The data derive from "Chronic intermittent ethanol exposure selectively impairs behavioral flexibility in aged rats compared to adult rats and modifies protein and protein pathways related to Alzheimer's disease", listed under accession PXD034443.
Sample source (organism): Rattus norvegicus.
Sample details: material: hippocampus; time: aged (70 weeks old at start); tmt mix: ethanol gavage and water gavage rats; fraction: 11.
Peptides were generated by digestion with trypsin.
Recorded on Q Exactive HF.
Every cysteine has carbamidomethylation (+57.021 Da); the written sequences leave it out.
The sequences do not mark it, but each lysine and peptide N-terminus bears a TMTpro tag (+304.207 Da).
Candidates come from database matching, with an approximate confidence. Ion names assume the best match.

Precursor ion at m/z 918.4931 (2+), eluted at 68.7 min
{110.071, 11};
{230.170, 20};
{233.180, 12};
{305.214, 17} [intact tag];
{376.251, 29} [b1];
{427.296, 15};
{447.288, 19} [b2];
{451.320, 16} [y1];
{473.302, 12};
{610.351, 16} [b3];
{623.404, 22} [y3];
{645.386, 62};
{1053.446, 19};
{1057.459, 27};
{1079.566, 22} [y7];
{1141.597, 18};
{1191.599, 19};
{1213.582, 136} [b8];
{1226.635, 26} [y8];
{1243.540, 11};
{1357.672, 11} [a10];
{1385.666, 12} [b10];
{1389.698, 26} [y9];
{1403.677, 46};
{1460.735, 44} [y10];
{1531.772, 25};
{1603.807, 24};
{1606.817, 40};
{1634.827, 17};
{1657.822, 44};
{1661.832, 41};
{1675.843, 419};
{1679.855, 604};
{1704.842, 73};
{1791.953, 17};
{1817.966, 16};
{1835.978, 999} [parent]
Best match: AAYFGVYDTAK, carrying a sodium ion in place of a proton (+21.982 Da) at an undetermined site
Assignment confidence: 0.40